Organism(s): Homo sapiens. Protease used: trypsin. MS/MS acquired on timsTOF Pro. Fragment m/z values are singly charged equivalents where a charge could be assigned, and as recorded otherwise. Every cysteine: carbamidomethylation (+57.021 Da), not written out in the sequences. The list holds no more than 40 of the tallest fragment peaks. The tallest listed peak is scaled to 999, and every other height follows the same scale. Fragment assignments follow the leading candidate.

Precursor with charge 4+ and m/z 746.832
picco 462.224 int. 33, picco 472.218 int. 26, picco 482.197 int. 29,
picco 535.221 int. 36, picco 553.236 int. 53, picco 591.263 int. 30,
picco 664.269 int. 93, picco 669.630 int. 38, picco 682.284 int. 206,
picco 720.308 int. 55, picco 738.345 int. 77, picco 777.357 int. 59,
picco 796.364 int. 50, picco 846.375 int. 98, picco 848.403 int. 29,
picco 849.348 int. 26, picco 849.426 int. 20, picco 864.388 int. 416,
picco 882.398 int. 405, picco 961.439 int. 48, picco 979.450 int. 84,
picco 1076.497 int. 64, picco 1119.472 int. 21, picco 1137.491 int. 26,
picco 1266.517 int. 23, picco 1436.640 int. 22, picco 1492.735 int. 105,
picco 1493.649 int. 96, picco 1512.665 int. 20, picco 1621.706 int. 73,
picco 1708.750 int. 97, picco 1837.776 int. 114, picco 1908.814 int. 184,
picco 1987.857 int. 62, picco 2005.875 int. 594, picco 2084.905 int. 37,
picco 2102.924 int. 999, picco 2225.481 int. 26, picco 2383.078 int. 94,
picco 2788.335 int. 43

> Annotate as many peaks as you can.
462.224,y4
591.263,y5
720.308,y6
848.403,y7
1137.491,y9
1266.517,y10
1436.640,y12
1621.706,y14
1708.750,y15
1837.776,y16
1908.814,y17
2005.875,y18
2102.924,y19
482.197,b4
553.236,b5
682.284,b6
882.398,b8
979.450,b9
1076.497,b10
1119.472,y9-H2O
1987.857,y18-H2O
2084.905,y19-H2O
535.221,b5-H2O
664.269,b6-H2O
777.357,b7-H2O
864.388,b8-H2O
961.439,b9-H2O

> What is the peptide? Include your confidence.
EQSHAEISPPAESGQAVEECKEEGEEK
Probability correct: 99%

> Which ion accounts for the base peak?
m/z 2102.924, ion y19, the last 19 residues (PPAESGQAVEECKEEGEEK), charge 1+.